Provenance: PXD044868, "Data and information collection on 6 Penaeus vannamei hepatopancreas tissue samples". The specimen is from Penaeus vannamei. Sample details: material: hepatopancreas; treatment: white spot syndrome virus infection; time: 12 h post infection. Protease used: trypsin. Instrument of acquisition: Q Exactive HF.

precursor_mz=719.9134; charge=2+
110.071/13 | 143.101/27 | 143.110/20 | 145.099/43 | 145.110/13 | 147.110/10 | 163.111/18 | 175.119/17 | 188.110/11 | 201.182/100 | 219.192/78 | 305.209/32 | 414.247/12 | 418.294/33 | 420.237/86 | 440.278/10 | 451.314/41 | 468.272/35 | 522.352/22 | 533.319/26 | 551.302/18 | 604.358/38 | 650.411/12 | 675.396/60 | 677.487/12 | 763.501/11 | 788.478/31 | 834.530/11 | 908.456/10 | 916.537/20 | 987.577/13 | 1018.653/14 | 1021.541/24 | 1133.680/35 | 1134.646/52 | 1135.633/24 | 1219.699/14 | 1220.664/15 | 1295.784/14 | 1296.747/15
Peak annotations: y1 (175.119), y4 (414.247), y5 (551.302), y8 (908.456), y9 (1021.541), b1 (418.294), Imm-H (110.071)
Assignment: (+304.21)-LLEVEHPAAR (90%)
Mods: an iTRAQ 8-plex tag on the N-terminus
Chemical formula: C57[13C]7H107N18[15N]O18
Bond coverage: 5 of 9
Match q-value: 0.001
Probable co-eluting peptide: (+304.21)-DLAAIQAK(+304.21) (2+), giving y1 (451.314), y2 (522.352), b2 (533.319), b3 (604.358), y3 (650.411), b4 (675.396), y4 (763.501), b5 (788.478), y5 (834.530), b6 (916.537), b7 (987.577), y7 (1018.653)